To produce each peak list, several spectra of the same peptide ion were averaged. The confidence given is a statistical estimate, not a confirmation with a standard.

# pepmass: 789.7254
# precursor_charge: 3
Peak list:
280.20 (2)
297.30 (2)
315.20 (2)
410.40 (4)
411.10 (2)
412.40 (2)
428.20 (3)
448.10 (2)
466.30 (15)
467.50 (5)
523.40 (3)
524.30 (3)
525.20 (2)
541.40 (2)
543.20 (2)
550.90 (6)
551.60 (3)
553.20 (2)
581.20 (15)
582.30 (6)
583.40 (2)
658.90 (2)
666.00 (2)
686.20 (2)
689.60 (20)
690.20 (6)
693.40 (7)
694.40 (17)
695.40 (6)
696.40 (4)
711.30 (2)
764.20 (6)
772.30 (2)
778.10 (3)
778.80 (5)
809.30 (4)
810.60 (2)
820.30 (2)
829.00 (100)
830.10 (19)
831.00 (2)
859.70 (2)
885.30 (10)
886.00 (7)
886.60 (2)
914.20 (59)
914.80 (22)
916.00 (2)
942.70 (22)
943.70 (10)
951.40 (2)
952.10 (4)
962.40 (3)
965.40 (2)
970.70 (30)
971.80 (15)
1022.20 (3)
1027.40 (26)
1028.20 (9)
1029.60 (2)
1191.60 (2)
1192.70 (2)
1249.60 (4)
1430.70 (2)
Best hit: QWILGLPGDATDYKLDDQYR (near certain, 99%)
Modifications: none
Elemental formula: C107H159N27O34
Theoretical neutral mass: 2366.1543 Da
Bonds covered: 10 of 19
Residues whose order the peaks leave open: Q1-W2, G5-L6, P7-A10, T11-D12, L15-D16, Q18-R20
Ion assignments: 428.20 (b3), 466.30 (y3), 523.40 (b4-H2O), 524.30 (b4-NH3), 541.40 (b4), 550.90 (y8²⁺), 553.20 (y14³⁺), 581.20 (y4), 582.30 (y4 13C), 658.90 (y10²⁺), 693.40 (b6-H2O), 694.40 (y11²⁺ or b6-NH3), 711.30 (b6), 809.30 (y6), 829.00 (y14²⁺), 885.30 (y15²⁺ or b16-H2O²⁺), 914.20 (y16²⁺), 942.70 (b17-H2O²⁺), 951.40 (b17²⁺), 970.70 (y17²⁺), 1027.40 (y18²⁺), 1249.60 (b12-H2O), 1430.70 (b13)

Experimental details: The biological material was derived from Escherichia coli. Peptides were fragmented with CID. The fragment scans are low resolution (about ±0.5 m/z).